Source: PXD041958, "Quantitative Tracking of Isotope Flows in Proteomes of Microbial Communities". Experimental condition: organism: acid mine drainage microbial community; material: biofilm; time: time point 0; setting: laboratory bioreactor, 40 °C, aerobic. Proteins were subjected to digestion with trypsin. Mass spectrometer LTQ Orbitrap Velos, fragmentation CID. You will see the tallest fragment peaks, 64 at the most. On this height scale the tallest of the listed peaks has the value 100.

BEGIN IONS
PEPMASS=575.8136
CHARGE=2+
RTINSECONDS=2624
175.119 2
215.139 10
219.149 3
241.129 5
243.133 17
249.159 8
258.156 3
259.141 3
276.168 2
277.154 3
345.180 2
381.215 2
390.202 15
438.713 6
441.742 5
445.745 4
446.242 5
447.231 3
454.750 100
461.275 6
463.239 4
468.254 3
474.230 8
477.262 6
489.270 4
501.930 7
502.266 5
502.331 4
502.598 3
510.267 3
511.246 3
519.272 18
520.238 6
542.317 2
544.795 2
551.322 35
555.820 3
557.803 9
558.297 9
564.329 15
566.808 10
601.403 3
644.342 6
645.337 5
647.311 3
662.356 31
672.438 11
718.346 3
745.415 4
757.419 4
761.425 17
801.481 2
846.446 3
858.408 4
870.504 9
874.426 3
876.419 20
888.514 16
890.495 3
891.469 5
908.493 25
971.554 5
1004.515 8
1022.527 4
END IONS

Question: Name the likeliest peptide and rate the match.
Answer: IEFVSNRGTK (near certain)

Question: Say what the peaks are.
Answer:
ion	m/z
a2	215.139
b2	243.133
y7^2	381.215
b3	390.202
y8-H2O^2	445.745
y8-NH3^2	446.242
y8^2	454.750
a4	461.275
b4	489.270
y9-H2O^2	510.267
y9^2	519.272
b5-H2O	558.297
precursor-H2O^2	566.808
y6-H2O	644.342
y6	662.356
y7	761.425
b7	846.446
y8-NH3	891.469
y8	908.493
b9	1004.515

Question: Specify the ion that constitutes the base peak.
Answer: m/z 454.750 is due to y8^2, that is, the last 8 residues (FVSNRGTK), charge 2+.